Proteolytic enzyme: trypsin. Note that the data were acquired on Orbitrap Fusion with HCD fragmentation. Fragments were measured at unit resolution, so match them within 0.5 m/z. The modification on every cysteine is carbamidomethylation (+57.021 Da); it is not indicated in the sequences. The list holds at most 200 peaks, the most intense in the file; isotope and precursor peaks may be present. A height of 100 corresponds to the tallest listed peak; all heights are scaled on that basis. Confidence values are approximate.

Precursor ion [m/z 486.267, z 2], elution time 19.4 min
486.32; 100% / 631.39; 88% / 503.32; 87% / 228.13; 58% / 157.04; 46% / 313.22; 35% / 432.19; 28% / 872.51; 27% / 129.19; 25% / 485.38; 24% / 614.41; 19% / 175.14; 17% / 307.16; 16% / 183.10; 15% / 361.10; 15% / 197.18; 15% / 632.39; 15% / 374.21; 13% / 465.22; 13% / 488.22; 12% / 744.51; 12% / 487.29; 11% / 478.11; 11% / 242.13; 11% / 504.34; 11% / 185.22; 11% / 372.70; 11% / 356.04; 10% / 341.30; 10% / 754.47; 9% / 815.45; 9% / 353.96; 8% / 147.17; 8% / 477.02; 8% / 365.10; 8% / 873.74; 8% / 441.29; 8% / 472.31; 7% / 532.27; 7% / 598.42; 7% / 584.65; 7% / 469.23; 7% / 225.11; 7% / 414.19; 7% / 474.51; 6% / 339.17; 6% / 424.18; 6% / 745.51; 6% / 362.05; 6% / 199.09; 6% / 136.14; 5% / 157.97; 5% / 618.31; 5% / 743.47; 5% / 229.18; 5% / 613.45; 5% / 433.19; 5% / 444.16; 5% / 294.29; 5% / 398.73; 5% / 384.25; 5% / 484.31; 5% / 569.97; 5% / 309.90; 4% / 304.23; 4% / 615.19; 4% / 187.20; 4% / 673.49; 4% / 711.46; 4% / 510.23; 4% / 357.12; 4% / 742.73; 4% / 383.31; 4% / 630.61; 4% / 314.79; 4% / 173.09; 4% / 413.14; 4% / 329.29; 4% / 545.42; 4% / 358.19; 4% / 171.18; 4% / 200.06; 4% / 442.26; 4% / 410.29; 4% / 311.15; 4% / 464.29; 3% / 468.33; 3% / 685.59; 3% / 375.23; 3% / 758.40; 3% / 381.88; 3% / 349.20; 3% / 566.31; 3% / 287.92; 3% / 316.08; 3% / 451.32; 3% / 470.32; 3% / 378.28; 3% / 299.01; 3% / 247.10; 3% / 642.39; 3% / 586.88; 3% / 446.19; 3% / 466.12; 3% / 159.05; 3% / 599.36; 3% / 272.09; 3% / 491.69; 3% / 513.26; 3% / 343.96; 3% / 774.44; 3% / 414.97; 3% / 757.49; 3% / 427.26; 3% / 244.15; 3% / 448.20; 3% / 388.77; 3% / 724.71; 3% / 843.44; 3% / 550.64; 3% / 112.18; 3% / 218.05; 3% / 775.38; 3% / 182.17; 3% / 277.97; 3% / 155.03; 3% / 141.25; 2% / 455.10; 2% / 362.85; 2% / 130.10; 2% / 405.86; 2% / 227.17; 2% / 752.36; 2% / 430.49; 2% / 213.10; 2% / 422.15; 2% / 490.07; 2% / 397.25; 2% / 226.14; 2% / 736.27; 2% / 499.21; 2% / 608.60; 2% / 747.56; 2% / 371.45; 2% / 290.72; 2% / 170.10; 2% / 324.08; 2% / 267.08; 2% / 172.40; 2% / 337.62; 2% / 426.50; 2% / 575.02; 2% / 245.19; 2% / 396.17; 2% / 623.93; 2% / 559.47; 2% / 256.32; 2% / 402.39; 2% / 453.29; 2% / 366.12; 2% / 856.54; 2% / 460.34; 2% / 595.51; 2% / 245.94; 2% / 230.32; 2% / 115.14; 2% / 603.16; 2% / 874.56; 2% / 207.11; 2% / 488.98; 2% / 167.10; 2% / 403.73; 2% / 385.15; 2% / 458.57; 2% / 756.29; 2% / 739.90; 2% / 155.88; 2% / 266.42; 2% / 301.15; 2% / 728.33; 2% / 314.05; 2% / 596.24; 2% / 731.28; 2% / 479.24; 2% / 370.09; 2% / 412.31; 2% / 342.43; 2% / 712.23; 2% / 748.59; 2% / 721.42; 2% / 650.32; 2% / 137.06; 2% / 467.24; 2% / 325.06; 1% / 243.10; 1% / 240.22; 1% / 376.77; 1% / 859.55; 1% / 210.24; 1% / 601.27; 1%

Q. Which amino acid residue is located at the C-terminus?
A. The residue is arginine (R).

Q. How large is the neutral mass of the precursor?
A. From (m/z − 1.00728) × 2 we get 970.519 Da.

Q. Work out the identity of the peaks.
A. 175.14 y1 +R | 304.23 y2 +E | 361.10 y3 +G | 432.19 y4 +A | 503.32 y5 +A | 631.39 y6 +Q | 744.51 y7 +I | 372.70 y7^2 | 815.45 y8 +A | 872.51 y9 +G | 157.04 b2 +VG | 228.13 b3 +A | 341.30 b4 +I | 451.32 b5-18 | 129.19 a2 | 313.22 a4 | 441.29 a5 | 433.19 y4+i | 504.34 y5+i | 632.39 y6+i | 745.51 y7+i

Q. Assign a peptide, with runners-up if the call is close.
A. VGAIQAAGER
Assignment confidence: very high, 99%
Runners-up: nothing close

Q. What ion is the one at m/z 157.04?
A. m/z: 157.04 | Ion: b2 | Description: the first 2 residues (VG), charge 1+

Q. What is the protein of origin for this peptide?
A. Pseudouridine synthase (KEC54_21785, A0AAX3WC06), residues 379 to 388.